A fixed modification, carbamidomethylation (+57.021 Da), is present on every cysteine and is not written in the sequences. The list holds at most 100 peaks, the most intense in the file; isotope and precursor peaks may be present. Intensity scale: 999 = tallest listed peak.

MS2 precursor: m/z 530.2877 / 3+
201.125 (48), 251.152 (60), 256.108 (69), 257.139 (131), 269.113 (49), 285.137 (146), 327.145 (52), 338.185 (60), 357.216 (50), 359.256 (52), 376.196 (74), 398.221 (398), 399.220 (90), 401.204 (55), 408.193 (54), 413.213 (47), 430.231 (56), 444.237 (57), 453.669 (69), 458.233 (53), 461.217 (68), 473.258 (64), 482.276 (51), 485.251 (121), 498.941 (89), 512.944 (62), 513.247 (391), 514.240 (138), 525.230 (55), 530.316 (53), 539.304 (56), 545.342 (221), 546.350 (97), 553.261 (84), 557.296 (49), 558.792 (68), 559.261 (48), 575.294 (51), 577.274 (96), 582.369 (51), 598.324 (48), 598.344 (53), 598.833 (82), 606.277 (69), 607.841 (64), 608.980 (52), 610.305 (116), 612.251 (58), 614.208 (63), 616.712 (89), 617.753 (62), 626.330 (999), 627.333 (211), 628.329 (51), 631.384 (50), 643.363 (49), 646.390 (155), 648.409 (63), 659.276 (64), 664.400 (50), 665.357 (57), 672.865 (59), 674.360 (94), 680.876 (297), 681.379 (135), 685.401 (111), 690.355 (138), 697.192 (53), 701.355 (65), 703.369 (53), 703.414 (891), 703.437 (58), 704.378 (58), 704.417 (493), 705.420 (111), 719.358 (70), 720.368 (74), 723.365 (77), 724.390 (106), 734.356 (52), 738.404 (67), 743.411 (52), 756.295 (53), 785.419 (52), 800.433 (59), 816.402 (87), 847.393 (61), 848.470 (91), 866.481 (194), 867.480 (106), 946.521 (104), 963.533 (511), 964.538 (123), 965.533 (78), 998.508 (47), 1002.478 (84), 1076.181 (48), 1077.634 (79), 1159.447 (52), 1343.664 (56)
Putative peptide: DLFHLPYGTWLVK (99%)
Mods: none; Elemental formula: C79H113N17O18; Share of listed intensity explained: 59%; Cleavages seen: 8 of 12; Measured neutral mass: 1587.841 Da; Cleavage: one end was not made by the enzyme
Fragment ions:
| m/z | ion |
|---|---|
| 626.330 | b5 |
| 703.414 | y6 |
| 963.533 | y8 |
| 704.417 | y6 M+1 |
| 398.221 | internal-LFH |
| 513.247 | b4 |
| 680.876 | y11 2+ |
| 545.342 | y4 |
| 627.333 | b5 M+1 |
| 866.481 | y7 |
| 646.390 | y5 |
| 285.137 | internal-FH |
| 681.379 | y11 2+ M+1 |
| 257.139 | internal-FH-CO |
| 964.538 | y8 M+1 |
| 485.251 | a4 |
| 685.401 | y6-H2O |
| 705.420 | y6 M+2 |
| 867.480 | y7 M+1 |
| 946.521 | y8-NH3 |
| 546.350 | y4 M+1 |
| 848.470 | y7-H2O |
| 598.833 | y10-NH3 2+ |
| 965.533 | y8 M+2 |
| 473.258 | y8-H2O 2+ |
| 251.152 | internal-HL |
| 1343.664 | b11 |
| 598.344 | y10-H2O 2+ |
| 482.276 | y8 2+ |
| 201.125 | a2 |

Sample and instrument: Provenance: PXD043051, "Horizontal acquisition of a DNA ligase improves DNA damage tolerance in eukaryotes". Source species: Adineta vaga. The sample: material: whole animal soluble protein extract. Digestion was done with trypsin. Instrument of acquisition: timsTOF Pro.